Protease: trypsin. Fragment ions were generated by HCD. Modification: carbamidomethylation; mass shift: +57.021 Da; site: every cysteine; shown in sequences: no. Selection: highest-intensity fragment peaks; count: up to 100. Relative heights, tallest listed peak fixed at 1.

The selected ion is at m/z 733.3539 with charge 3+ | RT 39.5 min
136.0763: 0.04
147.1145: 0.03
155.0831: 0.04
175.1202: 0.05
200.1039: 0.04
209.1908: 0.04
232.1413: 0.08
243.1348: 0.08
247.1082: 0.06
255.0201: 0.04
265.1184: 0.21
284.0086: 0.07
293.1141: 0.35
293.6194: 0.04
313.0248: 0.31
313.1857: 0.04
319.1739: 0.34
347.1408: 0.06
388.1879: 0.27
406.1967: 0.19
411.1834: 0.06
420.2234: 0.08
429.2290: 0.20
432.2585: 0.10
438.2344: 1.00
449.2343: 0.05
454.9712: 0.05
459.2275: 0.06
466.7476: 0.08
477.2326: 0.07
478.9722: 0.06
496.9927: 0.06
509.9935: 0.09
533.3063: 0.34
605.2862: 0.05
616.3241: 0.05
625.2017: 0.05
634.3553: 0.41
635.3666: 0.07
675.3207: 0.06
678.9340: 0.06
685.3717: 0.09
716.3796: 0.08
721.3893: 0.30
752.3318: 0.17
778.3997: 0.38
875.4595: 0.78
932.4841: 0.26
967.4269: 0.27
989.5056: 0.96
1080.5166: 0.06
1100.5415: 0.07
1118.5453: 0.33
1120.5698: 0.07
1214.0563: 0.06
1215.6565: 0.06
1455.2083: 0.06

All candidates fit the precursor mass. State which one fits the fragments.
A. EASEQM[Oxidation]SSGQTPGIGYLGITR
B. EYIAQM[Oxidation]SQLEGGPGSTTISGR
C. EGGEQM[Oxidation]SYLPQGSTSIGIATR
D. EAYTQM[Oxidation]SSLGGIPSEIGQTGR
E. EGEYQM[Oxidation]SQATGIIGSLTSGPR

B

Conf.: 99%
Fragment annotation:
136.0763 immonium Y
155.0831 internal GP
175.1202 y1
200.1039 internal AQ
232.1413 y2
243.1348 internal LE
265.1184 a2
293.1141 b2
313.1857 internal IAQ
319.1739 y3
347.1408 internal AQM[Oxidation]
388.1879 b3-18
406.1967 b3
429.2290 y9-18^2
432.2585 y4
438.2344 y9^2
459.2275 b4-18
466.7476 y10^2
477.2326 b4
533.3063 y5
605.2862 b5
616.3241 y13^2
634.3553 y6
721.3893 y7
752.3318 b6
778.3997 y8
875.4595 y9
932.4841 y10
967.4269 b8
989.5056 y11
1080.5166 b9
1100.5415 y12-18
1118.5453 y12